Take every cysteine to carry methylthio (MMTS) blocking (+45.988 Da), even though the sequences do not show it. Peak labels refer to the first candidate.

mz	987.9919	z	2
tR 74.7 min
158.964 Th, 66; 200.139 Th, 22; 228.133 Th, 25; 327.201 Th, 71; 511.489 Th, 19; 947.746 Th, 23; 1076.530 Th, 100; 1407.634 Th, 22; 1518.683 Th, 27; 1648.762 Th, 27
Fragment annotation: 1076.530 (y10+) | 1407.634 (y13+ +TDD) | 1648.762 (y15+ +IQ) | 228.133 (b2+ +NL) | 327.201 (b3+ +V) | 200.139 (a2+)
Putative peptide: NLVIQTDDPSSSQQVSTR
Confidence: low, 60%
Also possible: none in contention

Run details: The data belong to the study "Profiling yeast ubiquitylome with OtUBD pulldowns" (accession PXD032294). Sample from Saccharomyces cerevisiae. Sample conditions: material: whole cell lysate, affinity pulldown eluate; medium: YPD; time: mid-exponential phase. Proteins were digested with trypsin. Note that the instrument was Q Exactive.